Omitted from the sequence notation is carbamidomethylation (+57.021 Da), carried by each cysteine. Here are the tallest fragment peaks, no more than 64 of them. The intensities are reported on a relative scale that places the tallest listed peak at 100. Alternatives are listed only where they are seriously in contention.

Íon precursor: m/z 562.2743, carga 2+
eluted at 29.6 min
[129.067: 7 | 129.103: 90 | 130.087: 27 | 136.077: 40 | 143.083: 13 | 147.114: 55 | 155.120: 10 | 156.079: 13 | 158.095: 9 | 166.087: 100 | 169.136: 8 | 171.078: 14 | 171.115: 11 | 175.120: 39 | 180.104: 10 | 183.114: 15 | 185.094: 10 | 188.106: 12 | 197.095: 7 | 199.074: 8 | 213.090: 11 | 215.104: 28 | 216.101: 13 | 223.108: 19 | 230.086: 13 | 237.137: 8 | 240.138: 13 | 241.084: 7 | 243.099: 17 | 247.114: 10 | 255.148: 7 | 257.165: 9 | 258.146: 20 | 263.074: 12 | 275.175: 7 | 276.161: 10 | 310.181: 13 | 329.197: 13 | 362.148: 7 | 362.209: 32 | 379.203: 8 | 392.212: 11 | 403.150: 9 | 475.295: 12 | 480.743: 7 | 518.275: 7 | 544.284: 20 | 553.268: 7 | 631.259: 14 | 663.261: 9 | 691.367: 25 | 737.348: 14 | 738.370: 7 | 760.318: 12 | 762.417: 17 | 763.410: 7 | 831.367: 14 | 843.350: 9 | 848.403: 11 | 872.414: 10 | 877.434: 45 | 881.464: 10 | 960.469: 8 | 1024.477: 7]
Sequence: VM[+15.9949]DASEISQK [secure]
Chemical formula: C45H78N12O19S | Theoretical neutral mass: 1122.5227 Da | Precursor mass error: +10.1 ppm | Matched intensity: 40% | Bonds covered: 8 of 9 | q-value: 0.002 | Residues whose order the peaks leave open: S5-E6
Labelled peaks:
[129.067: 7 (n/a) | 129.103: 90 (y1-H2O) | 130.087: 27 (y1-NH3) | 136.077: 40 (n/a) | 143.083: 13 (n/a) | 147.114: 55 (y1) | 155.120: 10 (n/a) | 156.079: 13 (n/a) | 158.095: 9 (n/a) | 166.087: 100 (n/a) | 169.136: 8 (n/a) | 171.078: 14 (n/a) | 171.115: 11 (n/a) | 175.120: 39 (n/a) | 180.104: 10 (n/a) | 183.114: 15 (b2-CH4SO) | 185.094: 10 (n/a) | 188.106: 12 (n/a) | 197.095: 7 (n/a) | 199.074: 8 (n/a) | 213.090: 11 (n/a) | 215.104: 28 (n/a) | 216.101: 13 (n/a) | 223.108: 19 (n/a) | 230.086: 13 (n/a) | 237.137: 8 (n/a) | 240.138: 13 (n/a) | 241.084: 7 (n/a) | 243.099: 17 (n/a) | 247.114: 10 (b2) | 255.148: 7 (n/a) | 257.165: 9 (y2-H2O) | 258.146: 20 (y2-NH3) | 263.074: 12 (n/a) | 275.175: 7 (y2) | 276.161: 10 (n/a) | 310.181: 13 (n/a) | 329.197: 13 (n/a) | 362.148: 7 (b3) | 362.209: 32 (y3) | 379.203: 8 (n/a) | 392.212: 11 (n/a) | 403.150: 9 (int. DASE) | 475.295: 12 (y4) | 480.743: 7 (n/a) | 518.275: 7 (n/a) | 544.284: 20 (n/a) | 553.268: 7 (precursor-H2O++) | 631.259: 14 (b6-H2O) | 663.261: 9 (n/a) | 691.367: 25 (y6) | 737.348: 14 (n/a) | 738.370: 7 (n/a) | 760.318: 12 (n/a) | 762.417: 17 (y7) | 763.410: 7 (n/a) | 831.367: 14 (b8-H2O) | 843.350: 9 (n/a) | 848.403: 11 (n/a) | 872.414: 10 (n/a) | 877.434: 45 (y8) | 881.464: 10 (n/a) | 960.469: 8 (y9-CH4SO) | 1024.477: 7 (y9)]

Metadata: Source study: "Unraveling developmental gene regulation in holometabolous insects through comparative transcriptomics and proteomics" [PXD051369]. Organism of origin: Bombyx mori. Conditions of this sample: material: whole animal; time: egg, freshly laid (white); stage: egg. Digestion of the proteins employed trypsin. Precursors were fragmented using HCD; instrument: Orbitrap Exploris 480.